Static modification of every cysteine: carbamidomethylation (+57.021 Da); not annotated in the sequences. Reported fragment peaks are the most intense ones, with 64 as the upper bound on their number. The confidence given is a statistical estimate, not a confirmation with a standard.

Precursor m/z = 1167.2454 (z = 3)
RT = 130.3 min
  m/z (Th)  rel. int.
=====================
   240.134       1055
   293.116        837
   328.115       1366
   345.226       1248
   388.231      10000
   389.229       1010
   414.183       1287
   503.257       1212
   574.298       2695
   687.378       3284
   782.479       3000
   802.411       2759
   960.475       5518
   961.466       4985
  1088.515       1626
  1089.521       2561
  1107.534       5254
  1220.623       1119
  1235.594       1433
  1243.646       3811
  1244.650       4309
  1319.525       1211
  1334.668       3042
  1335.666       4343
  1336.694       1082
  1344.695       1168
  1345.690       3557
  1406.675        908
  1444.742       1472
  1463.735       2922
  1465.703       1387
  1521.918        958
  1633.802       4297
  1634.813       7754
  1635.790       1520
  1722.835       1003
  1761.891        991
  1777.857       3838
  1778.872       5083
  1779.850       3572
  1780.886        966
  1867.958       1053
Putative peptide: DLYEKPENVFVAGFIGSPAMNLFSADLADGGVR 90%
PTMs: none
Molecular formula: C158H239N39O49S
Error: +0.4 ppm
Cleavages seen: 14 of 32
Residues whose order the peaks leave open: D1-V9, A12-I15, G16-S17, P18-A19, M20-N21, S24-A25, G30-R33
Fragment annotation: 293.12 internal YE | 388.23 y4 | 414.18 internal PAMN | 503.26 y5 | 574.30 y6 | 687.38 y7 | 802.41 y8 | 960.48 y10 | 1088.52 b9 | 1089.52 y11-H2O | 1107.53 y11 | 1220.62 y12 | 1235.59 b10 | 1334.67 b11 | 1335.67 b11 13C | 1463.74 b27^2 | 1465.70 y14 | 1633.80 y16 | 1634.81 y16 13C | 1761.89 b16-H2O | 1777.86 y18 | 1778.87 y18 13C

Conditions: The biological material was derived from Microbacterium sp. Sample conditions: strain: HG3. Proteins were proteolysed with trypsin. Instrument used: Q Exactive HF.